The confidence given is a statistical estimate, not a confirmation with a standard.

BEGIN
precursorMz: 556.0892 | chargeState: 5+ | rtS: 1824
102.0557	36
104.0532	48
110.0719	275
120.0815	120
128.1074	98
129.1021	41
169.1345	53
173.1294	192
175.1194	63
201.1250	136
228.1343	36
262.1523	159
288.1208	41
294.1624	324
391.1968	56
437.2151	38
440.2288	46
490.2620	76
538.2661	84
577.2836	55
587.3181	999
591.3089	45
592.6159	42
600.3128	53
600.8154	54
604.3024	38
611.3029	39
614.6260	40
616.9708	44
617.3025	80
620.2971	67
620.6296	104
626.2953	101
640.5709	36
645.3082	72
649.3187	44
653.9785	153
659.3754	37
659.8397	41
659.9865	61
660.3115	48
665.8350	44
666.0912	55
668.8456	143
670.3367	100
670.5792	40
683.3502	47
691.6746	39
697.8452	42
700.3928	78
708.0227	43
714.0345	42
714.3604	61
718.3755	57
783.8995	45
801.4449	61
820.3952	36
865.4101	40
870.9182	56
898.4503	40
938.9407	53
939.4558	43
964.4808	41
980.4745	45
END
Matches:
1) VTEGIHPETVFMVHGFGHTLPVESR: 99%
Calculated monoisotopic mass: 2775.3803 Da | Mass error: +10.6 ppm | Cleavages seen: 14 of 24 | Source protein: Thiosulfate reductase (C3Y92_16355, A0A4P6HN92) | Measured neutral mass: 2775.410 Da | Residues the ladder does not order: V1-T2, E3-H6, P7-T9, V10-F11, G15-H18
What each peak is: y1+ +R = 175.1194, y2+ +S = 262.1523, y3+ +E = 391.1968, y4+ +V = 490.2620, y5+ +P = 587.3181, y5++ = 294.1624, y6+ +L = 700.3928, y7+ +T = 801.4449, y11++ = 600.3128, y12++ +H = 668.8456, y13++ +V = 718.3755, y14++ +M = 783.8995, y19+++ = 714.0345, b2+ +VT = 201.1250, b9+ = 964.4808, y11-H2O++ = 591.3089, y12-H2O++ = 659.8397, y16-NH3++ = 898.4503, a2+ = 173.1294, internal TEG = 288.1208, internal EGIH = 437.2151, E immonium = 102.0557, M immonium = 104.0532, H immonium = 110.0719, F immonium = 120.0815, y11++ isotope = 600.8154

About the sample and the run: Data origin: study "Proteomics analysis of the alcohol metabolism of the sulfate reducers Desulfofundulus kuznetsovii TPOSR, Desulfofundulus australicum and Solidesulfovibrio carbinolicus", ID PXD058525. Sample conditions: material: cells; genotype: wild type; treatment: electron donor: methanol; dose: 20 mM; medium: sulfate basal medium with cobalt and vitamin B12; time: mid-exponential phase. Proteins were subjected to digestion with trypsin. The peptide ions were fragmented by HCD; the mass spectrometer was Orbitrap Exploris 480.